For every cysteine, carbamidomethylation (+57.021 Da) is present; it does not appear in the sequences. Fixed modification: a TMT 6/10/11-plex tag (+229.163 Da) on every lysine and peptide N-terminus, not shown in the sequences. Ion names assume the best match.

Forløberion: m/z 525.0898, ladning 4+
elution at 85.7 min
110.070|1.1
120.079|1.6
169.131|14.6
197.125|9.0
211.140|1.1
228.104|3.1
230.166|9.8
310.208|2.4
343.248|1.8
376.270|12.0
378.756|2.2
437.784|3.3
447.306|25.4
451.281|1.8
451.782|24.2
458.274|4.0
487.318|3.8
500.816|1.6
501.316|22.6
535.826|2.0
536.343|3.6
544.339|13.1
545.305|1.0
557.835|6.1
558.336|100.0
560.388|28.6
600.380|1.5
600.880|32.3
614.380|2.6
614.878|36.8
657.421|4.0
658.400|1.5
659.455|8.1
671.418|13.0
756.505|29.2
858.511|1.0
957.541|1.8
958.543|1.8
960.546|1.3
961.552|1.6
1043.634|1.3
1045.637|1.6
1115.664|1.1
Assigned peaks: 169.13 (int PV-CO), 197.13 (int PV), 211.14 (int IP), 230.17 (cleaved tag), 310.21 (int IPV), 343.25 (b1), 376.27 (y1), 378.76 (y5++), 447.31 (y2), 451.78 (b4++), 458.27 (b2), 501.32 (b5++), 545.31 (b3), 558.34 (b6++), 560.39 (y3), 614.88 (b7++), 658.40 (int SKVN), 659.46 (y4), 671.42 (b8++), 756.51 (y5), 1115.66 (b6)
Candidate: LDSKVNIIPVIAK
Match confidence: 0.99
Molecular formula: C89[13C]12H176N19[15N]3O24
Mass error: -11.5 ppm
Intensity explained: 79%
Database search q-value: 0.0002
Protein match: Septin-6 (Septin6, Q9R1T4)
Position in protein: 173-185
Organism: Mus musculus
Precursor neutral mass: 2096.330 Da
Stretches of unproven order: none

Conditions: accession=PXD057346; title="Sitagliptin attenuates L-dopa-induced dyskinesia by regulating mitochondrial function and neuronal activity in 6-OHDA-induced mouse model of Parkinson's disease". The origin of the sample is Mus musculus. Recorded for this sample: run type: fraction series; material: striatum; mixed conditions: vehicle + L-dopa and sitagliptin + L-dopa; fraction: fraction 09. Proteins were digested with trypsin. The instrument was Orbitrap Exploris 240, and the fragmentation method was HCD.